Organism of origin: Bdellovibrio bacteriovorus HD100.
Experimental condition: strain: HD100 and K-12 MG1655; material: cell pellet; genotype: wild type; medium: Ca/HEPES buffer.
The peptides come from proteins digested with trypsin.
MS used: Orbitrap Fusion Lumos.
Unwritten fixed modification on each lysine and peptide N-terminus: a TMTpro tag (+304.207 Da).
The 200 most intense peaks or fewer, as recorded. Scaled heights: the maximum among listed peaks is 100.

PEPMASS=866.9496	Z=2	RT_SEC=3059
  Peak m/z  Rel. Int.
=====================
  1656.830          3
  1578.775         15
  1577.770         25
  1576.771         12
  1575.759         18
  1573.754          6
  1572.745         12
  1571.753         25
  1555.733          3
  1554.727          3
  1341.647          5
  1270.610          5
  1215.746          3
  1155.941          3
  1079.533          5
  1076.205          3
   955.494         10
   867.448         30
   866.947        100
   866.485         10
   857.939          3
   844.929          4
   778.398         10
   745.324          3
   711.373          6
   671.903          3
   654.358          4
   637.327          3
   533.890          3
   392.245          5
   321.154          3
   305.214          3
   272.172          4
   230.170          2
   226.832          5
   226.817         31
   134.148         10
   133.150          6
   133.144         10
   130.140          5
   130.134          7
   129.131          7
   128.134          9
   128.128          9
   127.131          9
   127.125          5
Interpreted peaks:
ion	m/z
y2	272.17
y6	654.36
y7	711.37
y9	955.49
y13	1270.61
y14	1341.65
b1	392.25
b6	778.40
b9	1079.53
y6-NH3	637.33
precursor-H2O++	857.94
precursor++	866.95
intact tag	305.21
tag reporter	127.13
tag reporter	127.13
tag reporter	128.13
tag reporter	128.13
tag reporter	129.13
tag reporter	130.13
tag reporter	130.14
tag reporter	133.14
tag reporter	133.15
tag reporter	134.15
precursor++ isotope	867.45
Possible sequences:
- SAGGSNPFGPPSTPR: 90%
Modifications: only the fixed ones
Molecular formula: C69[13C]7H118N20[15N]2O24
Monoisotopic mass: 1731.8865 Da
Precursor error: -1.1 ppm
Intensity explained: 58%
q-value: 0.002
Protein: Probable macrolide-specific efflux protein (Bd0708, Q6MPY0)
Residues: 303-317
Taxon: Bdellovibrio bacteriovorus